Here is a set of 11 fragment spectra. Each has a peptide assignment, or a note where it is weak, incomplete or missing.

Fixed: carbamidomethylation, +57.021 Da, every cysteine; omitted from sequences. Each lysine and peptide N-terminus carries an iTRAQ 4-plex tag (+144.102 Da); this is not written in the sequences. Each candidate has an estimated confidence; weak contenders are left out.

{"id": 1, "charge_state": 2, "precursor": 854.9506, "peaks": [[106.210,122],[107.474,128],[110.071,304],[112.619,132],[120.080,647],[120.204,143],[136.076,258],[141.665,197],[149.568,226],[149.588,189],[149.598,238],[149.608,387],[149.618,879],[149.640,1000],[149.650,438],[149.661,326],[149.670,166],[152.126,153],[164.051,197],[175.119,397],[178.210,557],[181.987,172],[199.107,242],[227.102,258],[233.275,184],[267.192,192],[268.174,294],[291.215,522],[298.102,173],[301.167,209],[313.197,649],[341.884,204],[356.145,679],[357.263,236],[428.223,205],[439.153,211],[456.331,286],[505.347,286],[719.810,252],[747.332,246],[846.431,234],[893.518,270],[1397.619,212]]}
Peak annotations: none made
Proposed peptide: no peptide assigned

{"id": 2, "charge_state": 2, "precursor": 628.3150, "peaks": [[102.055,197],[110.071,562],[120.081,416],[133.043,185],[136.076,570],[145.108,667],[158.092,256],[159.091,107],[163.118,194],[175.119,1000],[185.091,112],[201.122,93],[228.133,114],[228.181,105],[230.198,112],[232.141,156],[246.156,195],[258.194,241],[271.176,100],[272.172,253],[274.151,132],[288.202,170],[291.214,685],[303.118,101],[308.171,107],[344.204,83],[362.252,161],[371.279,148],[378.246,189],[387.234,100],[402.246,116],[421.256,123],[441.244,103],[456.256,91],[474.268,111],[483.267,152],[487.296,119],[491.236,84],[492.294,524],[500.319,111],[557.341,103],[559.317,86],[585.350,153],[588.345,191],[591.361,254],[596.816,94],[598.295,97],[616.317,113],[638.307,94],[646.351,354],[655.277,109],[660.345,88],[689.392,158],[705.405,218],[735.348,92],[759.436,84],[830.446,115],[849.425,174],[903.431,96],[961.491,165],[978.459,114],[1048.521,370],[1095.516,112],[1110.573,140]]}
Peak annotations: none made
Proposed peptide: no reliable match

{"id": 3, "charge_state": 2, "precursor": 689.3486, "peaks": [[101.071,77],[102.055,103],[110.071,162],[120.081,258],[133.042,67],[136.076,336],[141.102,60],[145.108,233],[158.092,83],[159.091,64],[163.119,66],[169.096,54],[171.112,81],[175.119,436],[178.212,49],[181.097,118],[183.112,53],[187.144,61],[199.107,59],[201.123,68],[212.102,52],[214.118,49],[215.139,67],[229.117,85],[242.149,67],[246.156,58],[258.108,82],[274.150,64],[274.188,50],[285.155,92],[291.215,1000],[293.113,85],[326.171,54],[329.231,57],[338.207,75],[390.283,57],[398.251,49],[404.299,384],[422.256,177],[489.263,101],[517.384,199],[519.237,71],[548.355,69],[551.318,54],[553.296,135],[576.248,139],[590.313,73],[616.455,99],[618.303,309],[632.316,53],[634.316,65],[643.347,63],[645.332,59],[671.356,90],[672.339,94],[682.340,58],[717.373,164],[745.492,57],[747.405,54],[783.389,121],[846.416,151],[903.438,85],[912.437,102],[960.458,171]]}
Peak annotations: none made
Proposed peptide: no confident match

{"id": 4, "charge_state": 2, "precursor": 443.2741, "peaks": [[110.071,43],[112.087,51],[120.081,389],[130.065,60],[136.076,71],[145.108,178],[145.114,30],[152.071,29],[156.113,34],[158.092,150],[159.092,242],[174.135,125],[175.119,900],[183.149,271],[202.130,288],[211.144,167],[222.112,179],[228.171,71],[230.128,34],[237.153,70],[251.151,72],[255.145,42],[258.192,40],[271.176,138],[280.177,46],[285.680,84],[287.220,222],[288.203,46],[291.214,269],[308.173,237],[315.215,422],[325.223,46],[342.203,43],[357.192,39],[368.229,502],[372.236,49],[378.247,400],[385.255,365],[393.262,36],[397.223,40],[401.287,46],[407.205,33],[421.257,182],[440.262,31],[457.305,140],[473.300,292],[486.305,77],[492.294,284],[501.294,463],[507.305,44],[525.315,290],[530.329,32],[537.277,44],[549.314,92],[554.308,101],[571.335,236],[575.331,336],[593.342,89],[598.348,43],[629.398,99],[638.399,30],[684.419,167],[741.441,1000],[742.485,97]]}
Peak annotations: none made
Proposed peptide: unknown

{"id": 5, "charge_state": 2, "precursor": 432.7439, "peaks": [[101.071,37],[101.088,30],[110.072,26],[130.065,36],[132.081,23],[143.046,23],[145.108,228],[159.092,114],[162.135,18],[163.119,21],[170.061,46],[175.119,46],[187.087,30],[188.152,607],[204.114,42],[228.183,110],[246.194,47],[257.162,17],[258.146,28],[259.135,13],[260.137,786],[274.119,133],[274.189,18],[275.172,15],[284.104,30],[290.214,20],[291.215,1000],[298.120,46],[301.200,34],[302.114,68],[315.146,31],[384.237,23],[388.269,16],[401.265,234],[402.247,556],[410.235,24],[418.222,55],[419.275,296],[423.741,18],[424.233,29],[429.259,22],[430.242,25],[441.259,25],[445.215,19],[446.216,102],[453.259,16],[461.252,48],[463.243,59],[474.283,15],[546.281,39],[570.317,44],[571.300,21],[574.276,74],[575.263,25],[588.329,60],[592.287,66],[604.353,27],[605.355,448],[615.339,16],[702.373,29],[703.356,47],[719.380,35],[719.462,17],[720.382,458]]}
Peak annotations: none made
Proposed peptide: none found

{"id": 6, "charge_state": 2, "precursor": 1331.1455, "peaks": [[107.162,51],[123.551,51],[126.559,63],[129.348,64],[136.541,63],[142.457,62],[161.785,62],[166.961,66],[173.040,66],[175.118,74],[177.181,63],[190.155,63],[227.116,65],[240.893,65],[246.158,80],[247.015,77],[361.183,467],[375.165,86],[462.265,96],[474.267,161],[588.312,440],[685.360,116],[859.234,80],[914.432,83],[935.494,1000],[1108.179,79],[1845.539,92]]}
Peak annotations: none made
Proposed peptide: no confident match

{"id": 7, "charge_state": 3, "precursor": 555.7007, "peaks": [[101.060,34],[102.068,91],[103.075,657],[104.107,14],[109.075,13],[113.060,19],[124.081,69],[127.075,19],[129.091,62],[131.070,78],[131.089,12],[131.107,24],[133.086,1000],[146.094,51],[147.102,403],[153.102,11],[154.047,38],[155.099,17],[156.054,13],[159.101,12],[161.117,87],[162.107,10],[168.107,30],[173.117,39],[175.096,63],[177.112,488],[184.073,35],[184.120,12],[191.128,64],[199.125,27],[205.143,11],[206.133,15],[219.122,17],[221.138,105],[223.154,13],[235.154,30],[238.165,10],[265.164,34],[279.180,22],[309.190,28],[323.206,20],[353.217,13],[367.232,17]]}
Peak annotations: none made
Proposed peptide: not identified

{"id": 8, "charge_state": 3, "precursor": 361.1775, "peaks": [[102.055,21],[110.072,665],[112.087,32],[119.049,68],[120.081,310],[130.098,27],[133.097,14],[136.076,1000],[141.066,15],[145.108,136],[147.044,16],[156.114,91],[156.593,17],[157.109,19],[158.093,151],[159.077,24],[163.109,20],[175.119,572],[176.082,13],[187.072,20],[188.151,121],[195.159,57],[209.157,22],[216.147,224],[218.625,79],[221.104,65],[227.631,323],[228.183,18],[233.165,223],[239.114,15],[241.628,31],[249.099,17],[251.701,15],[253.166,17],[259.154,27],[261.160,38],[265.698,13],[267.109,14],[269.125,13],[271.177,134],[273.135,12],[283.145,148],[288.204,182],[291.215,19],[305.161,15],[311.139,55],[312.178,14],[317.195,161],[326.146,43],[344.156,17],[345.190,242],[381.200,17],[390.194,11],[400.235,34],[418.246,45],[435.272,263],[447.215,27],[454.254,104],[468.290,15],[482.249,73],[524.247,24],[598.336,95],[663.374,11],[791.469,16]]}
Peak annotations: none made
Proposed peptide: no peptide assigned

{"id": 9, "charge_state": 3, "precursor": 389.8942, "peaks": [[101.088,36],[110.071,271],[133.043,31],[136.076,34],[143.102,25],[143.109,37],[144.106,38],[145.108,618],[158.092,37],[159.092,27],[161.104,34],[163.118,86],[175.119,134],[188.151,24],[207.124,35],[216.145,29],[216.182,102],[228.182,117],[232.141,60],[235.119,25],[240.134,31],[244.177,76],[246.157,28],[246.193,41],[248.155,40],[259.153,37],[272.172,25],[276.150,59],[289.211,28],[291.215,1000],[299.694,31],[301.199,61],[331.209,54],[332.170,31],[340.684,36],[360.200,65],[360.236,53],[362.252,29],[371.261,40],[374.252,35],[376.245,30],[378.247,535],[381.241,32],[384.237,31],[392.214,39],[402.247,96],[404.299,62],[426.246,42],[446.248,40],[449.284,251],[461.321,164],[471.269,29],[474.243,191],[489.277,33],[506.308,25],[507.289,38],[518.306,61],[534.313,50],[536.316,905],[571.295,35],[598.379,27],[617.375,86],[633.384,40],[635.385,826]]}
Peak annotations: none made
Proposed peptide: no reliable match

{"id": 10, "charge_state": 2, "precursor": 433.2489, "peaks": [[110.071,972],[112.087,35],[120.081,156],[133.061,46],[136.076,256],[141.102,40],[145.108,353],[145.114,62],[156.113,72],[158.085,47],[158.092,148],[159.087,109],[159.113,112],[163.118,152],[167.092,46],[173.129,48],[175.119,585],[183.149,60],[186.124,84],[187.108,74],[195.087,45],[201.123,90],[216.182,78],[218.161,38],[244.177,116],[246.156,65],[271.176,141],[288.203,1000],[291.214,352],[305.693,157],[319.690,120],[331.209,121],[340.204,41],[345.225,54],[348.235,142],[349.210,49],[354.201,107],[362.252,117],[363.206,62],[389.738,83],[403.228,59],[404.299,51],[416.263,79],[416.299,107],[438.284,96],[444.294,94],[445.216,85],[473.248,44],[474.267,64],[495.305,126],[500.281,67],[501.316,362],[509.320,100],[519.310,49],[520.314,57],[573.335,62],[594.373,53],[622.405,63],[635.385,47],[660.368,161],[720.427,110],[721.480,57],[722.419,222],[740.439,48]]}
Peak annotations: none made
Proposed peptide: not identified

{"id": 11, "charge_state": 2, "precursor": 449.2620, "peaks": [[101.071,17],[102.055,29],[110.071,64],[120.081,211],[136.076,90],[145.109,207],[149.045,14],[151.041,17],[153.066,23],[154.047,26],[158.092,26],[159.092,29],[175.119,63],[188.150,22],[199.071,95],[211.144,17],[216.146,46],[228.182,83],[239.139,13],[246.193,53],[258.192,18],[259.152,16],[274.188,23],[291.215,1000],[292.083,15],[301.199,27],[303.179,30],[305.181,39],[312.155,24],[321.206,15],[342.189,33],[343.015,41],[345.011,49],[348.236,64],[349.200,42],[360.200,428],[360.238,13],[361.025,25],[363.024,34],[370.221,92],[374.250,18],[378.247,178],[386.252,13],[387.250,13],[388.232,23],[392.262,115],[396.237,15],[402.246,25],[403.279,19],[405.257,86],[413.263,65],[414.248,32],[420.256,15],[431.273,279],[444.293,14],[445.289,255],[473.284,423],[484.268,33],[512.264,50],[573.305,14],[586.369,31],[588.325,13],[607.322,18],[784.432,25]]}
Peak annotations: none made
Proposed peptide: none found

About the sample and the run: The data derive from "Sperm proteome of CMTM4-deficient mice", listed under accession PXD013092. Source species: Mus musculus. Recorded for this sample: material: sperm; itraq mix: Cmtm4 knockout and wild type. Protein digestion was performed with trypsin. Run on Q Exactive.